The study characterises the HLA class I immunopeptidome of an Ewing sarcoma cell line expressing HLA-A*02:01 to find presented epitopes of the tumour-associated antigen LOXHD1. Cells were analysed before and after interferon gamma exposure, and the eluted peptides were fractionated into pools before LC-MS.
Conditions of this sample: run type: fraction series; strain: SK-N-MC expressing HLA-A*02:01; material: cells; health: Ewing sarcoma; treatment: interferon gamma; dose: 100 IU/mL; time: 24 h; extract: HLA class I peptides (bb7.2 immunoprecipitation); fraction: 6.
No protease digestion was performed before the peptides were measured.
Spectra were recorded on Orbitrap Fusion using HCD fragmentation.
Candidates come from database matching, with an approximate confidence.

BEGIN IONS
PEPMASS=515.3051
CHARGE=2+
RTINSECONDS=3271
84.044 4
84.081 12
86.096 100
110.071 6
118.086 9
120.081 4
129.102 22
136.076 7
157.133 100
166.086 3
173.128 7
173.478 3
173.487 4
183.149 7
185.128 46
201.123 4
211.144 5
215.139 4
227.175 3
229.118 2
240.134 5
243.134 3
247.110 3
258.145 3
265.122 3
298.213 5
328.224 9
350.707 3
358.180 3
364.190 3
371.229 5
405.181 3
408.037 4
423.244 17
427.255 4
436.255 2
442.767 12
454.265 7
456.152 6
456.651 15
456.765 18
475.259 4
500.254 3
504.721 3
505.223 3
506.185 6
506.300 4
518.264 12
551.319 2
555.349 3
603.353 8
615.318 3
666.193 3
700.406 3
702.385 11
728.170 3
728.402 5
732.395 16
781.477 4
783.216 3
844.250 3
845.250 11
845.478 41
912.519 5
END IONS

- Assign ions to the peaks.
  84.044 immonium E-18, 84.081 immonium K-17, 86.096 immonium L/I, 118.086 y1, 157.133 a2, 183.149 int PL-28, 185.128 b2, 211.144 int PL, 215.139 int LE-28, 227.175 int IL, 240.134 int EK-18, 243.134 int LE, 258.145 int EK, 298.213 b3, 328.224 y3, 358.180 int M(ox)PL, 371.229 int LEK, 405.181 int EKM(ox), 423.244 y7^2+, 427.255 b4, 456.765 b8^2+, 475.259 y4, 506.300 parent-18^2+, 518.264 int LEKM(ox), 555.349 b5, 603.353 y5, 702.385 b6, 732.395 y6, 781.477 y7-64, 845.478 y7, 912.519 b8

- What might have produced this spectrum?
  AILEKM(ox)PLV
Chance of being right: 99%

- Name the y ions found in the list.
  y1, y3, y4, y5, y6 and y7.

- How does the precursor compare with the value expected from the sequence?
  Against the calculated m/z of 515.3043, the error is +1.6 ppm.

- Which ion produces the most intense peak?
  The m/z 86.096 peak is immonium L/I, meaning the immonium ion of leucine or isoleucine.

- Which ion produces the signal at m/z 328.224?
  The signal at m/z 328.224 corresponds to y3, namely the last 3 residues (PLV), charge 1+.